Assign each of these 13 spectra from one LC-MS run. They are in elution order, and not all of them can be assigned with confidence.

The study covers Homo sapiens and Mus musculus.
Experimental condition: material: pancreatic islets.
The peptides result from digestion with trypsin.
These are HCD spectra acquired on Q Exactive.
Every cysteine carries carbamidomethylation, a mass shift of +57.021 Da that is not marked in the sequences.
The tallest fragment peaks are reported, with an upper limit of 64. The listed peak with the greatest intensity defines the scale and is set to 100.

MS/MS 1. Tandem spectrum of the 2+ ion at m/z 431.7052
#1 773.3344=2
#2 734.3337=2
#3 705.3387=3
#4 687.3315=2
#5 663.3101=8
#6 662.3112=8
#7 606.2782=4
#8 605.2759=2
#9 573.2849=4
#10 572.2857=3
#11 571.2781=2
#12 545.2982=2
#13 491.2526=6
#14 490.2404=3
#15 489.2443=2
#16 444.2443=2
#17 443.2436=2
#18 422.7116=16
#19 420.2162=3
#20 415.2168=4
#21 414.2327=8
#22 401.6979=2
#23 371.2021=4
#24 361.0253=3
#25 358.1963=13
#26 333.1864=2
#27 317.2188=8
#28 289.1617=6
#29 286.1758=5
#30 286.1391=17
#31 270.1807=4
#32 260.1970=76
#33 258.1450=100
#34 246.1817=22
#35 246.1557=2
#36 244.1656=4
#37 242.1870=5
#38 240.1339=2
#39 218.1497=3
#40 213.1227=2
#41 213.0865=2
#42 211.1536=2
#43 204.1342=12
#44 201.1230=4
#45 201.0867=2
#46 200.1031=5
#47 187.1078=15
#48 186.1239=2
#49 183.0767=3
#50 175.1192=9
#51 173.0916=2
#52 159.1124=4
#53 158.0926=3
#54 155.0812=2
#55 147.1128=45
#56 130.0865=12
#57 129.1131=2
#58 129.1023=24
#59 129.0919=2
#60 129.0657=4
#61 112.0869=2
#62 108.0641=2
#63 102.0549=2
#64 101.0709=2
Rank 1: AGAGDASGTR
P(correct): 90%
Elemental formula: C32H55N13O15 | Precursor mass error: +2.1 ppm | Bond coverage: 7 of 9 | Precursor neutral mass: 861.396 Da
Annotated peaks:
m/z 175.12: y1
m/z 333.19: y3
m/z 420.22: y4
m/z 491.25: y5
m/z 606.28: y6
m/z 663.31: y7
m/z 734.33: y8
m/z 129.07: b2
m/z 200.10: b3
m/z 158.09: y1-NH3
m/z 773.33: y9-H2O
m/z 101.07: a2
m/z 112.09: imm(R-NH3)
m/z 129.11: imm(R)

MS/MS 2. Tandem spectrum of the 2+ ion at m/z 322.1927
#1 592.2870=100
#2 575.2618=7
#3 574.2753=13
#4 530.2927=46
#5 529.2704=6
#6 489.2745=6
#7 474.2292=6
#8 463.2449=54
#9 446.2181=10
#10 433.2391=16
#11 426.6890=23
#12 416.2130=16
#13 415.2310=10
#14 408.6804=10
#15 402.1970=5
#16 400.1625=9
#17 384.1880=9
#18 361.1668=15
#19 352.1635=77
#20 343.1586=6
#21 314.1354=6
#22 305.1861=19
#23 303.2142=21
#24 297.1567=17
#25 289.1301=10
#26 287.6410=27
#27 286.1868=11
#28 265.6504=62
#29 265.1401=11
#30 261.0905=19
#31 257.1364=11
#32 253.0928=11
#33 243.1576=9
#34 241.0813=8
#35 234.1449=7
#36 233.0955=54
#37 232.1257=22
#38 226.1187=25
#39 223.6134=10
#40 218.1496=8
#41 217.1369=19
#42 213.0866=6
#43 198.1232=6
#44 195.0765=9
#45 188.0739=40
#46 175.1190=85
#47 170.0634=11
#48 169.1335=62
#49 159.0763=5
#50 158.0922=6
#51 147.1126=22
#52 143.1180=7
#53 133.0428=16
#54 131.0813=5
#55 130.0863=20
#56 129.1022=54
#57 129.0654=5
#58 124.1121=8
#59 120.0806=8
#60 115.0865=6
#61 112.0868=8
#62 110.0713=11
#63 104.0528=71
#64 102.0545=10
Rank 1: TGPAVAK
P(correct): 75%
Precursor neutral mass: 642.371 Da
Annotated peaks:
m/z 147.11: y1
m/z 218.15: y2
m/z 243.16: y5++
m/z 159.08: b2
m/z 129.10: y1-H2O
m/z 130.09: y1-NH3
m/z 131.08: a2

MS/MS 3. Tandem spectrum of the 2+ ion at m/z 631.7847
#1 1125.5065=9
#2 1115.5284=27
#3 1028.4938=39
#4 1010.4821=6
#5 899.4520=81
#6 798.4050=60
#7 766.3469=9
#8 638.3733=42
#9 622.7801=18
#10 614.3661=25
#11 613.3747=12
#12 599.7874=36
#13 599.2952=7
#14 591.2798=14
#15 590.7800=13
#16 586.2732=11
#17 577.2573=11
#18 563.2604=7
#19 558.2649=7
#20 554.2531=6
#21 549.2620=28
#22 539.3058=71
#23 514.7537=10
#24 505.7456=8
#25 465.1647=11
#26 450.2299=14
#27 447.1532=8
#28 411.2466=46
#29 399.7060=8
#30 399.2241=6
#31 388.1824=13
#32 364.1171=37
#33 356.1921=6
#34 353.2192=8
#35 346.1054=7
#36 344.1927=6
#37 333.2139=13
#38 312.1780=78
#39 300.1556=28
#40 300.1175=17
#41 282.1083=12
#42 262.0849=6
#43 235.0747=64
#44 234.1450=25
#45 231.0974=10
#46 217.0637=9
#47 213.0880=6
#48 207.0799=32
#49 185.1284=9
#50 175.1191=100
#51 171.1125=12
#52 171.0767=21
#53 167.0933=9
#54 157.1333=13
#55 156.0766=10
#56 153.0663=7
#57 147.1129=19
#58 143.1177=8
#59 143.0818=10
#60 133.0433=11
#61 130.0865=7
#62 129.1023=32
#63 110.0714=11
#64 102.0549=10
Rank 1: M[Oxidation]SETCVQVHR
P(correct): 99%
Elemental formula: C49H83N17O18S2 | Precursor mass error: +0.4 ppm | Bond coverage: 9 of 9 | Precursor neutral mass: 1261.555 Da
Annotated peaks:
m/z 175.12: y1
m/z 312.18: y2
m/z 411.25: y3
m/z 539.31: y4
m/z 638.37: y5
m/z 798.41: y6
m/z 399.71: y6++
m/z 899.45: y7
m/z 450.23: y7++
m/z 1028.49: y8
m/z 514.75: y8++
m/z 1115.53: y9
m/z 558.26: y9++
m/z 235.07: b2
m/z 364.12: b3
m/z 465.16: b4
m/z 1010.48: y8-H2O
m/z 505.75: y8-H2O++
m/z 549.26: y9-H2O++
m/z 171.08: b2-CH4SO
m/z 217.06: b2-H2O
m/z 300.12: b3-CH4SO
m/z 346.11: b3-H2O
m/z 447.15: b4-H2O
m/z 207.08: a2
m/z 599.79: p-CH4SO++
m/z 622.78: p-H2O++
m/z 213.09: int. ET-H2O
m/z 231.10: int. ET
m/z 262.08: int. TC
m/z 102.05: imm(E)
m/z 110.07: imm(H)
m/z 133.04: imm(C(cam))

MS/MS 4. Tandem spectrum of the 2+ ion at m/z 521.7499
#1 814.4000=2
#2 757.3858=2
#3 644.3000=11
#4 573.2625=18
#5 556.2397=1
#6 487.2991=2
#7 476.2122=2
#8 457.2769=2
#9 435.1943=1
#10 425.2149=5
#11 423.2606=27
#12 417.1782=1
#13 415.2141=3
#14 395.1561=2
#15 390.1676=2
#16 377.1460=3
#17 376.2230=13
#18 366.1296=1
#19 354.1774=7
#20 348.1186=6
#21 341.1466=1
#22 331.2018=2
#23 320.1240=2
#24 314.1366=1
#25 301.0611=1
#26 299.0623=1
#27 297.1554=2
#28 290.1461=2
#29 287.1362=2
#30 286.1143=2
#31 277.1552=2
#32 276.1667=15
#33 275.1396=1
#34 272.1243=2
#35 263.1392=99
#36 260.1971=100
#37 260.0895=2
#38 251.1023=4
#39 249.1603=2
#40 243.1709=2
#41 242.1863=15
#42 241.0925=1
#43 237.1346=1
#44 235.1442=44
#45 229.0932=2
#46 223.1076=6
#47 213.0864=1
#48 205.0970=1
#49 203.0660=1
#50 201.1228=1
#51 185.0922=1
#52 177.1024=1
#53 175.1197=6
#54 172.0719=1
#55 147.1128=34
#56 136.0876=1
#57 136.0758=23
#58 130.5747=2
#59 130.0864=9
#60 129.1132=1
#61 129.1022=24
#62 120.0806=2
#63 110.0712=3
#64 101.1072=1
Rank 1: GGNGLAPGEDR
P(correct): 90%
Elemental formula: C41H67N15O17 | Precursor mass error: +1.3 ppm | Bond coverage: 7 of 10 | Precursor neutral mass: 1041.485 Da
Annotated peaks:
m/z 175.12: y1
m/z 290.15: y2
m/z 476.21: y4
m/z 573.26: y5
m/z 287.14: y5++
m/z 644.30: y6
m/z 757.39: y7
m/z 814.40: y8
m/z 229.09: b3
m/z 286.11: b4
m/z 556.24: y5-NH3
m/z 314.14: y6-NH3++
m/z 129.11: imm(R)

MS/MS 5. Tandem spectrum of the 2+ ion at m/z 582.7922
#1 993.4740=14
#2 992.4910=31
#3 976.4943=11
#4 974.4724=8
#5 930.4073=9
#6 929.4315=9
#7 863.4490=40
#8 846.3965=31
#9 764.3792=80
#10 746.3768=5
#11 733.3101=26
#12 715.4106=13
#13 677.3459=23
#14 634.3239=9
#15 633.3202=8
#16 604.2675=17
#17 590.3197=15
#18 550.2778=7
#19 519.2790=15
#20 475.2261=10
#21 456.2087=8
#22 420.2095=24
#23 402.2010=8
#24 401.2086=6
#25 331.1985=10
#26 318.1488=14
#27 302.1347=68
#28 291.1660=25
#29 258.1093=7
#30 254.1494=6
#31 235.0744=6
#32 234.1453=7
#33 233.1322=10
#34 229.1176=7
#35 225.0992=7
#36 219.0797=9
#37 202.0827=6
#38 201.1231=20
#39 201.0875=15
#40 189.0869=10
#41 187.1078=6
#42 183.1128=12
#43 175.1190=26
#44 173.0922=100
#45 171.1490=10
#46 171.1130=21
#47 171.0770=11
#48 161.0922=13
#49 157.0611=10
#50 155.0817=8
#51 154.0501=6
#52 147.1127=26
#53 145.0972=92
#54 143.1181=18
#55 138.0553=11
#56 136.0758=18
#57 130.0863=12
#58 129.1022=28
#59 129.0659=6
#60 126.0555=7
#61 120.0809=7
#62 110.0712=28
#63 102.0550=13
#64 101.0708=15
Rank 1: TSSSSPLSSPSK
P(correct): 90%
Elemental formula: C47H81N13O21 | Precursor mass error: +2.4 ppm | Bond coverage: 4 of 11 | Precursor neutral mass: 1163.570 Da
Annotated peaks:
m/z 147.11: y1
m/z 234.15: y2
m/z 331.20: y3
m/z 976.49: y10
m/z 189.09: b2
m/z 129.10: y1-H2O
m/z 130.09: y1-NH3
m/z 171.08: b2-H2O
m/z 258.11: b3-H2O
m/z 161.09: a2

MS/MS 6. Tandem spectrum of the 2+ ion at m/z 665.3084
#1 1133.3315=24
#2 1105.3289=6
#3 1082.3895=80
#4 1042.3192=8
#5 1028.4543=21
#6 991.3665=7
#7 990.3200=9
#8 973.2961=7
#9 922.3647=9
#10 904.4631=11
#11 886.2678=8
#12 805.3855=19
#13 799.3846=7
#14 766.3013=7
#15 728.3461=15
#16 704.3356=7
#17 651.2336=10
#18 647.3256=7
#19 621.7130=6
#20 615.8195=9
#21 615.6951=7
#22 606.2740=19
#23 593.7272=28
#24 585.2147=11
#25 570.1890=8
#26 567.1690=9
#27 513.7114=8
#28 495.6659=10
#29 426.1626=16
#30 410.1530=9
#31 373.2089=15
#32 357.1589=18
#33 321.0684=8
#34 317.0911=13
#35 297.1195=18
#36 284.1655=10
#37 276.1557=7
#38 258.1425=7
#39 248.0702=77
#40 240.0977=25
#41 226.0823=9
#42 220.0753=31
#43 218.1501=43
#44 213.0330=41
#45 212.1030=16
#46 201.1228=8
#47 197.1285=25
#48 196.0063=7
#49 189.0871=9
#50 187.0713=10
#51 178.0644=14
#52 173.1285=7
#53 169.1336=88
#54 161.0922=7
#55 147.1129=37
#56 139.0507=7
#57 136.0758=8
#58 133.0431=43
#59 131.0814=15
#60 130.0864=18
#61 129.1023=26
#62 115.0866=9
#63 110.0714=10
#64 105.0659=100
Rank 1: TSLGGDAPEEPEK
P(correct): 90%
Elemental formula: C55H88N14O24 | Precursor mass error: -5.5 ppm | Bond coverage: 7 of 12 | Precursor neutral mass: 1328.602 Da
Annotated peaks:
m/z 147.11: y1
m/z 276.16: y2
m/z 373.21: y3
m/z 728.35: y6
m/z 799.38: y7
m/z 1028.45: y10
m/z 189.09: b2
m/z 129.10: y1-H2O
m/z 130.09: y1-NH3
m/z 258.14: y2-H2O
m/z 606.27: y12-NH3++
m/z 161.09: a2

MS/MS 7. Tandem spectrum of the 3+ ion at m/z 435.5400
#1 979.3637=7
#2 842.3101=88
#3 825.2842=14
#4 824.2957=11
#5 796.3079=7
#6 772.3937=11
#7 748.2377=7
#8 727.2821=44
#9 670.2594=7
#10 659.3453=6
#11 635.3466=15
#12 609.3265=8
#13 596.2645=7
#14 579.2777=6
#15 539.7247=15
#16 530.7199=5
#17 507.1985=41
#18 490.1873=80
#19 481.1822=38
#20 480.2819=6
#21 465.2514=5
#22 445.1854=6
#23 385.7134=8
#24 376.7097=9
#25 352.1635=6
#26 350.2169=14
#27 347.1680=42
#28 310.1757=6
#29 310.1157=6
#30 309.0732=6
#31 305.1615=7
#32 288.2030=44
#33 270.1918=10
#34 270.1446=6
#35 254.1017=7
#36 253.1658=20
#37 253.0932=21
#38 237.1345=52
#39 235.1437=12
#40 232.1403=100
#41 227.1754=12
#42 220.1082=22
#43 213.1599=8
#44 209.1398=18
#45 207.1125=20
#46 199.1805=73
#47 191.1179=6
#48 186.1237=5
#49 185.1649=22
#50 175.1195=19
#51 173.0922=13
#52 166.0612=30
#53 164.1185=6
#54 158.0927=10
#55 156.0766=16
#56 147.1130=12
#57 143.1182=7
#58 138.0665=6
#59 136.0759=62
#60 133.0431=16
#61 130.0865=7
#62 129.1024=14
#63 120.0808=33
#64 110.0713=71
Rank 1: IYDDYYPDLK
P(correct): 90%
Elemental formula: C62H85N11O20 | Precursor mass error: +0.7 ppm | Bond coverage: 4 of 9 | Precursor neutral mass: 1303.598 Da
Annotated peaks:
m/z 147.11: y1
m/z 635.35: y5
m/z 596.26: y9++
m/z 507.20: b4
m/z 670.26: b5
m/z 129.10: y1-H2O
m/z 130.09: y1-NH3
m/z 136.08: imm(Y)

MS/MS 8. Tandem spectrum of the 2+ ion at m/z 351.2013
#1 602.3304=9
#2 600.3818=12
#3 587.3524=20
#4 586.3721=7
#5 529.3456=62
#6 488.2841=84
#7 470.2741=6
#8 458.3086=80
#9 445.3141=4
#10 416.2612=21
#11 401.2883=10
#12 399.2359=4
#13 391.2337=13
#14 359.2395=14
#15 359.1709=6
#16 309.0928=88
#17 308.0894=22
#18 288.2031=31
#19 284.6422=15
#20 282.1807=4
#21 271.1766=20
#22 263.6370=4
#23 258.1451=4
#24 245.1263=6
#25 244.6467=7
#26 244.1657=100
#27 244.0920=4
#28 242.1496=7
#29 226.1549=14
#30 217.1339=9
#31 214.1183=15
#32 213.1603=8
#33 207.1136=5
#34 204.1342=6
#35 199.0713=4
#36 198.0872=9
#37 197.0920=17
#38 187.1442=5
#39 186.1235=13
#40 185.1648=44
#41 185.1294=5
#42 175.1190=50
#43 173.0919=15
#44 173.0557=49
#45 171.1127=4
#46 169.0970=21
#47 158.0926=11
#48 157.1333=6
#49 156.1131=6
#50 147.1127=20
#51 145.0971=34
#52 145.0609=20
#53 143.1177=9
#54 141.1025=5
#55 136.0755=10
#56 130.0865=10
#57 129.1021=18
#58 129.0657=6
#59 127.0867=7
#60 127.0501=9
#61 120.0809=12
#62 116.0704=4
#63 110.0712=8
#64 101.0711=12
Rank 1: DGAGLLR
P(correct): 99%
Elemental formula: C29H52N10O10 | Precursor mass error: +1.8 ppm | Bond coverage: 6 of 6 | Precursor neutral mass: 700.388 Da
Annotated peaks:
m/z 175.12: y1
m/z 288.20: y2
m/z 401.29: y3
m/z 458.31: y4
m/z 529.35: y5
m/z 586.37: y6
m/z 173.06: b2
m/z 244.09: b3
m/z 158.09: y1-NH3
m/z 271.18: y2-NH3
m/z 145.06: a2
m/z 242.15: int. AGL

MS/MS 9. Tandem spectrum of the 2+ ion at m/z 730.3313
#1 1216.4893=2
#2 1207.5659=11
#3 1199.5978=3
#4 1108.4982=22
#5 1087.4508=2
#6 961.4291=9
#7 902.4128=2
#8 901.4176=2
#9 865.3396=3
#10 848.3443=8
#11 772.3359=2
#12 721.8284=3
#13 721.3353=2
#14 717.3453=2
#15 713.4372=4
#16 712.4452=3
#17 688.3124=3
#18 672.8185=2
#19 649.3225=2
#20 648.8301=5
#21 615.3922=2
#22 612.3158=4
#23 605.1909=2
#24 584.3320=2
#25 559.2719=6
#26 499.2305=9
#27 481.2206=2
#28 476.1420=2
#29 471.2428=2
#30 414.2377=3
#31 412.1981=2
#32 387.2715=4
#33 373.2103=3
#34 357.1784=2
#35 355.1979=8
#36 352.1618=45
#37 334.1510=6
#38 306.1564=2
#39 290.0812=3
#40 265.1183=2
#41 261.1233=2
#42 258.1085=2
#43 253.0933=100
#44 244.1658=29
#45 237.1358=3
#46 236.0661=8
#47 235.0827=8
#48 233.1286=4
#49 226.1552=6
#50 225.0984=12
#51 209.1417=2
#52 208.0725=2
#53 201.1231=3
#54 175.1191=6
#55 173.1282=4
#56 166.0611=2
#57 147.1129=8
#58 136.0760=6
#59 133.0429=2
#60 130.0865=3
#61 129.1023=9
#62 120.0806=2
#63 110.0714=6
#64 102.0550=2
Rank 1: DHVFLCEGEEPK
P(correct): 99%
Elemental formula: C63H94N16O22S | Precursor mass error: +2.1 ppm | Bond coverage: 10 of 11 | Precursor neutral mass: 1458.648 Da
Annotated peaks:
m/z 147.11: y1
m/z 244.17: y2
m/z 373.21: y3
m/z 559.27: y5
m/z 688.31: y6
m/z 848.34: y7
m/z 961.43: y8
m/z 481.22: y8++
m/z 1108.50: y9
m/z 1207.57: y10
m/z 672.82: y11++
m/z 253.09: b2
m/z 352.16: b3
m/z 499.23: b4
m/z 612.32: b5
m/z 1087.45: b9
m/z 1216.49: b10
m/z 129.10: y1-H2O
m/z 130.09: y1-NH3
m/z 226.16: y2-H2O
m/z 355.20: y3-H2O
m/z 235.08: b2-H2O
m/z 334.15: b3-H2O
m/z 225.10: a2
m/z 209.14: int. HV-CO
m/z 237.14: int. HV
m/z 290.08: int. CE
m/z 476.14: int. CEGE
m/z 102.06: imm(E)
m/z 110.07: imm(H)
m/z 120.08: imm(F)
m/z 133.04: imm(C(cam))

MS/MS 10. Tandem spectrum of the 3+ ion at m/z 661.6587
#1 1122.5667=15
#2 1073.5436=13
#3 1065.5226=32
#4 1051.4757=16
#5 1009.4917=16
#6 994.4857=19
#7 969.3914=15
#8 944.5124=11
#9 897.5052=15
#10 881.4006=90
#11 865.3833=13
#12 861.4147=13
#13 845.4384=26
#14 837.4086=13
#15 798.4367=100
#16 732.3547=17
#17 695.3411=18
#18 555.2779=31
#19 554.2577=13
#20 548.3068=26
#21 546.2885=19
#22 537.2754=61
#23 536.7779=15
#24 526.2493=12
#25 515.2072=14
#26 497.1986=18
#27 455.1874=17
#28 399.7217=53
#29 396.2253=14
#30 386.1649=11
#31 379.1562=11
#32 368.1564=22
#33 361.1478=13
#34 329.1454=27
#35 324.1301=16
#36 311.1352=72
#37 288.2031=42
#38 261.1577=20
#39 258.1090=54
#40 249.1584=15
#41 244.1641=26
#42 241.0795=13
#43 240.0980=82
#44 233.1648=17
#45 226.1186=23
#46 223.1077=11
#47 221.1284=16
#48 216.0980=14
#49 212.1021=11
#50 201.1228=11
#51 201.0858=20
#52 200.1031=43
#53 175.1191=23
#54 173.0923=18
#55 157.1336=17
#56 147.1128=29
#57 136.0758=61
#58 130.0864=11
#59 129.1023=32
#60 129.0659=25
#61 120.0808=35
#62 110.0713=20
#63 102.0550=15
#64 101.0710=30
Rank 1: EQQEPSSGGSVVPTVQEPK
P(correct): 90%
Elemental formula: C83H135N23O33 | Precursor mass error: -2.5 ppm | Bond coverage: 7 of 18 | Precursor neutral mass: 1981.954 Da
Annotated peaks:
m/z 147.11: y1
m/z 244.16: y2
m/z 798.44: y7
m/z 399.72: y7++
m/z 897.51: y8
m/z 258.11: b2
m/z 386.16: b3
m/z 515.21: b4
m/z 129.10: y1-H2O
m/z 130.09: y1-NH3
m/z 240.10: b2-H2O
m/z 241.08: b2-NH3
m/z 368.16: b3-H2O
m/z 497.20: b4-H2O
m/z 969.39: b10-H2O
m/z 102.06: a1
m/z 329.15: int. PSSG
m/z 555.28: int. PTVQE
m/z 101.07: imm(Q)

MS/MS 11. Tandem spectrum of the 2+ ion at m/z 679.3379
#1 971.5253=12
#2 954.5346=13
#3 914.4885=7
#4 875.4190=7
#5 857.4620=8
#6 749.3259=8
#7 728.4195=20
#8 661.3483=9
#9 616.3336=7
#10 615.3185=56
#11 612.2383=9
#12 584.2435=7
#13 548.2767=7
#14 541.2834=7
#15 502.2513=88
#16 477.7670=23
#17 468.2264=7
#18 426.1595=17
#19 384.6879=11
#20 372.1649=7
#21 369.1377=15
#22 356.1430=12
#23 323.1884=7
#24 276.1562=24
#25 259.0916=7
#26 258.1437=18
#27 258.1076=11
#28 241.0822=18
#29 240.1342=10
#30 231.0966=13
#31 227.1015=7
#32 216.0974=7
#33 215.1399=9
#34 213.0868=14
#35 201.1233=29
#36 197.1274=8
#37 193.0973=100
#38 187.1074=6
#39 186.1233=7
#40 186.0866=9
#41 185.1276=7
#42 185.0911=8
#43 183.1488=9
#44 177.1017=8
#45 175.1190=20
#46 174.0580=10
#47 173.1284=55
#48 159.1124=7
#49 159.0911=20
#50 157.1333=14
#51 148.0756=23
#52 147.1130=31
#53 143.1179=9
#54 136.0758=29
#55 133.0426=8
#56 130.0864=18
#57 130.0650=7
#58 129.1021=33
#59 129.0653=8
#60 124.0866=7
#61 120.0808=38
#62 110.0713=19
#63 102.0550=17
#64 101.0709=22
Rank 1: [Acetyl]-METPPVNTIGEK
P(correct): 90%
Elemental formula: C58H96N14O21S | Precursor mass error: +1.3 ppm | Bond coverage: 6 of 11 | Precursor neutral mass: 1356.661 Da
Annotated peaks:
m/z 147.11: y1
m/z 276.16: y2
m/z 661.35: y6
m/z 857.46: y8
m/z 954.53: y9
m/z 477.77: y9++
m/z 174.06: b1
m/z 129.10: y1-H2O
m/z 130.09: y1-NH3
m/z 258.14: y2-H2O
m/z 102.06: imm(E)

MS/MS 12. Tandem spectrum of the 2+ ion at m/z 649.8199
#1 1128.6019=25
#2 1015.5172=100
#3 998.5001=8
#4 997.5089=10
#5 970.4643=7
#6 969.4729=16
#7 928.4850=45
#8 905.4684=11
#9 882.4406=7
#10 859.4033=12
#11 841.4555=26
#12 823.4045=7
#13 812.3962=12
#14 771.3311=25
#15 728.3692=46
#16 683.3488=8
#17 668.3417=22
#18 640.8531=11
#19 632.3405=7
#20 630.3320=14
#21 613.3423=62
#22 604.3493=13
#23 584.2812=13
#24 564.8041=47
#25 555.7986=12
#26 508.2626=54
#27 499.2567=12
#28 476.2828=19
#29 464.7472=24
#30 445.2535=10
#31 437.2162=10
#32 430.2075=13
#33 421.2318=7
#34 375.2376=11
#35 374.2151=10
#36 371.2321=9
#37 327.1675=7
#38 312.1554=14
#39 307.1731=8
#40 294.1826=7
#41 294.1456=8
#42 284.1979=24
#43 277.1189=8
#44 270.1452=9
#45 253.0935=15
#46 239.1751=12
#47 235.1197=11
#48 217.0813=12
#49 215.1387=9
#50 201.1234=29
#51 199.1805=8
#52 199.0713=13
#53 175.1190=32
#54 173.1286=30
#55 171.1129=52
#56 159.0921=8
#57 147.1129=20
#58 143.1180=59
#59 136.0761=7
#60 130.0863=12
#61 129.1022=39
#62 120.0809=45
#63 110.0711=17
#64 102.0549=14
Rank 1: ESISDVGFGM[Oxidation]LK
P(correct): 90%
Elemental formula: C56H91N13O20S | Precursor mass error: +2.2 ppm | Bond coverage: 5 of 11 | Precursor neutral mass: 1297.625 Da
Annotated peaks:
m/z 147.11: y1
m/z 668.34: y6
m/z 882.44: y8
m/z 969.47: y9
m/z 217.08: b2
m/z 129.10: y1-H2O
m/z 130.09: y1-NH3
m/z 604.35: y6-CH4SO
m/z 905.47: y9-CH4SO
m/z 199.07: b2-H2O
m/z 312.16: b3-H2O
m/z 102.05: a1
m/z 120.08: imm(F)
Probable second peptide in the scan: GLLSSLDHTSIR [z=2] - b2 171.11, y1 175.12, b3 284.20, b4 371.23, y3 375.24, y4 476.28, y5 613.34, y6 728.37, y7 841.46, y8 928.49, y9 1015.52, y10 1128.60

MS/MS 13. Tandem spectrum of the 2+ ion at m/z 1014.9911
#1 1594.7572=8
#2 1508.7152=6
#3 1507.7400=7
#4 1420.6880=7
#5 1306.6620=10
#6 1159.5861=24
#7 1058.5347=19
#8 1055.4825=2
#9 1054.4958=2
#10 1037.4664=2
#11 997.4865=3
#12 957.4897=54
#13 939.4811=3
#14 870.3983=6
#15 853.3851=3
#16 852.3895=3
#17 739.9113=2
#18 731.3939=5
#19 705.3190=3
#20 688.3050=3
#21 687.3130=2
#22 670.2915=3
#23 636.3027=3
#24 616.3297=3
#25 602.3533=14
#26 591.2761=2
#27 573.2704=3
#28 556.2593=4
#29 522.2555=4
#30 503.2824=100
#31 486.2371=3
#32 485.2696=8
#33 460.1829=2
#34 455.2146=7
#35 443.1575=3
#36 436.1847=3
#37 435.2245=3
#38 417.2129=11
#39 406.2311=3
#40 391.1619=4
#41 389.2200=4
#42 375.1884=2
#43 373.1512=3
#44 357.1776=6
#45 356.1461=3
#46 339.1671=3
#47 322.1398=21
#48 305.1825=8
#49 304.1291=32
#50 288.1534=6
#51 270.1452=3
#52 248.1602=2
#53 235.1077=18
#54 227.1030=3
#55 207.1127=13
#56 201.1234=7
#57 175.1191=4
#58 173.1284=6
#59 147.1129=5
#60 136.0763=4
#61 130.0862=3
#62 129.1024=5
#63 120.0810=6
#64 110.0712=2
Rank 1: SFSLSSNFTTPEEVPTGTK
P(correct): 99%
Elemental formula: C89H137N21O33 | Precursor mass error: -0.6 ppm | Bond coverage: 16 of 18 | Precursor neutral mass: 2027.968 Da
Annotated peaks:
m/z 147.11: y1
m/z 248.16: y2
m/z 305.18: y3
m/z 406.23: y4
m/z 503.28: y5
m/z 602.35: y6
m/z 731.39: y7
m/z 957.49: y9
m/z 1058.53: y10
m/z 1159.59: y11
m/z 1306.66: y12
m/z 1420.69: y13
m/z 1507.74: y14
m/z 1594.76: y15
m/z 235.11: b2
m/z 322.14: b3
m/z 435.22: b4
m/z 522.26: b5
m/z 870.40: b8
m/z 129.10: y1-H2O
m/z 130.09: y1-NH3
m/z 288.15: y3-NH3
m/z 485.27: y5-H2O
m/z 939.48: y9-H2O
m/z 304.13: b3-H2O
m/z 417.21: b4-H2O
m/z 591.28: b6-H2O
m/z 705.32: b7-H2O
m/z 852.39: b8-H2O
m/z 207.11: a2
m/z 173.13: int. SL-CO
m/z 201.12: int. SL
m/z 227.10: int. PE
m/z 356.15: int. PEE
m/z 357.18: int. PTGT
m/z 375.19: int. SLSS
m/z 436.18: int. SSNF
m/z 455.21: int. PEEV
m/z 120.08: imm(F)
m/z 853.39: b8-H2O isotope